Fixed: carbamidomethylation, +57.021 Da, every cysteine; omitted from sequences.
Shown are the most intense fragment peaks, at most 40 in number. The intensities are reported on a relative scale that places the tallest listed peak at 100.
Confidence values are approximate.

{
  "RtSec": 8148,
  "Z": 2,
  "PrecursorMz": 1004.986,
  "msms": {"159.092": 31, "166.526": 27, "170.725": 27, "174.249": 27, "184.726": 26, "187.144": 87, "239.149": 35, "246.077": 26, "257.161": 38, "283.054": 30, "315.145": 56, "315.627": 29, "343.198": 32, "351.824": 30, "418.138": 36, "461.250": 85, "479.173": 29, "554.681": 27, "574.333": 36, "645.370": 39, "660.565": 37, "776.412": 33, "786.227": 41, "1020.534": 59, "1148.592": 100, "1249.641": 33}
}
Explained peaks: 159.092 -> immonium W, 187.144 -> a2, 257.161 -> y2-H2O, 315.145 -> int. WQ, 343.198 -> b3, 418.138 -> int. QEC, 461.250 -> y3, 574.333 -> y4, 645.370 -> y5, 776.412 -> y6, 1020.534 -> y8, 1148.592 -> y10, 1249.641 -> y11
Proposed sequence: TIQECQTGAMLMAIWQK (confidence 99%)
Modifications: only the fixed ones | Molecular formula: C86H141N23O26S3 | Share of listed intensity explained: 63% | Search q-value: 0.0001 | Protein match: Thymidine phosphorylase (TYMP, A0A671W724) | Protein positions: 67-83 | Organism: Sparus aurata | Precursor neutral mass: 2007.957 Da | Residues whose order the peaks leave open: T1-Q3, E4-Q6, G8-A9, M10-L11, W15-K17

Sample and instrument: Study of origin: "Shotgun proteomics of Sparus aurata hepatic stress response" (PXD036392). Organism: Sparus aurata. Recorded for this sample: material: liver; trial: net handling; time: 45 days. The protein sample was treated with trypsin for digestion. The experiment used Q Exactive as its mass spectrometer.